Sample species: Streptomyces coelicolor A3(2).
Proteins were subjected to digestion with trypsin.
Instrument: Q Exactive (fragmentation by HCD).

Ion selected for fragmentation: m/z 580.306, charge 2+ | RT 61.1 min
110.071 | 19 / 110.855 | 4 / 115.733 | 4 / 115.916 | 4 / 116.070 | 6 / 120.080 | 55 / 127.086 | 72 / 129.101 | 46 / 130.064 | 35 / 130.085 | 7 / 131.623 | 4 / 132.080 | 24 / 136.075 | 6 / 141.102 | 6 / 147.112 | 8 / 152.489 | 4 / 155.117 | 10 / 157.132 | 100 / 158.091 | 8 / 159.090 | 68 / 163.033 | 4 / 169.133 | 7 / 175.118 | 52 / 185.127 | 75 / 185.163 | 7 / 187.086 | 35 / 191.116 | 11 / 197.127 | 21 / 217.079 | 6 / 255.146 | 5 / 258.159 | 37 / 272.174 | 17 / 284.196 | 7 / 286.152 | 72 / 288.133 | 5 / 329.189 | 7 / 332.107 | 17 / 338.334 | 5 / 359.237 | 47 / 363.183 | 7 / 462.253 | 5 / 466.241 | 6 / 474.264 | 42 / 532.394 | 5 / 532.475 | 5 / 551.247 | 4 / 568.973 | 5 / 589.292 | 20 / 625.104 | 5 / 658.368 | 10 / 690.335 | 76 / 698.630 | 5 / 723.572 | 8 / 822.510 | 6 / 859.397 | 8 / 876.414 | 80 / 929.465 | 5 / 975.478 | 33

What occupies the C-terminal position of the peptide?
R (arginine).

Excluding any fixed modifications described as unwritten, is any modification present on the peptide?
Negative.

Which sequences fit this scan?
* ALVWTDDLAR, confident

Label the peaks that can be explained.
a2	157.132
y7	876.414
y6	690.335
b2	185.127
internal-VW	286.152
Imm-W	159.090
y1	175.118
y3	359.237
y4	474.264
internal-VW-CO	258.159
y8	975.478
y5	589.292
internal-TDD	332.107
y1-NH3	158.091
b3	284.196
internal-TD	217.079
internal-WT	288.133

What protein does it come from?
Glycerol operon regulatory protein (gylR, P15360), residues 86 to 95.

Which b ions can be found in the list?
b2 and b3.